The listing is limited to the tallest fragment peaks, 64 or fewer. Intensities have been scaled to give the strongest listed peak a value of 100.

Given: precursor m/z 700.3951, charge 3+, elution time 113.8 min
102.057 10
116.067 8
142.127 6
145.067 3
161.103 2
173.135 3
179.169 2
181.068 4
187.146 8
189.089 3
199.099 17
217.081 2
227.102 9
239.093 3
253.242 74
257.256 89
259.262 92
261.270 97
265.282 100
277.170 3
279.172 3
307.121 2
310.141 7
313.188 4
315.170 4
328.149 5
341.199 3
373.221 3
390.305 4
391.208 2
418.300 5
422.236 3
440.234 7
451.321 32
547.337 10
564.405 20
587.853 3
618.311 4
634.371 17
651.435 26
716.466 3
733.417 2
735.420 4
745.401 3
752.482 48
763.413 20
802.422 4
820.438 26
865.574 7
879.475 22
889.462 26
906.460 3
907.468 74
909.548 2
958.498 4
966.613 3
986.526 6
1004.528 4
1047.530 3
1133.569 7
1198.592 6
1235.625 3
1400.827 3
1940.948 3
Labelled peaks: 451.321 -> y1 +K(+304.21); 564.405 -> y2 +L; 651.435 -> y3 +S; 752.482 -> y4 +T; 865.574 -> y5 +L; 966.613 -> y6 +T; 733.417 -> y11 2+; 418.300 -> b1 +(+304.21)-L; 547.337 -> b2 +E; 634.371 -> b3 +S; 763.413 -> b4 +E; 820.438 -> b5 +G; 907.468 -> b6 +S; 1004.528 -> b7 +P; 1133.569 -> b8 +E; 587.853 -> y8-H2O 2+; 745.401 -> b4-H2O; 802.422 -> b5-H2O; 889.462 -> b6-H2O; 986.526 -> b7-H2O; 390.305 -> a1; 735.420 -> a4; 879.475 -> a6; 310.141 -> int(PET-H2O); 328.149 -> int(PET)
Candidate: (+304.21)-LESEGSPETLTSLK(+304.21)
Posterior probability: 99%
Close rivals: none
Molecular formula: C79[13C]14H157N17[15N]4O32 | Calculated mass: 2098.1655 Da | Cleavages seen: 13 of 13 | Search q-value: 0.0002 | Neutral mass: 2098.163 Da

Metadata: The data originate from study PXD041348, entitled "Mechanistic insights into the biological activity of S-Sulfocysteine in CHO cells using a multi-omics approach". Origin (species): Cricetulus griseus. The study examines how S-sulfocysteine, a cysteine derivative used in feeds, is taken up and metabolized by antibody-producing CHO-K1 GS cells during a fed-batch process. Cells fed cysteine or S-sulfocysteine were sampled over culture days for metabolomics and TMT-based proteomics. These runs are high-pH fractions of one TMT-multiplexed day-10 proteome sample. The sample: run type: fraction series; strain: CHO-K1 GS; material: cells; extract: tryptic peptides, high pH reversed-phase fraction; fraction: fraction 2. Protein digestion was performed with trypsin. The mass spectrometer was timsTOF Pro.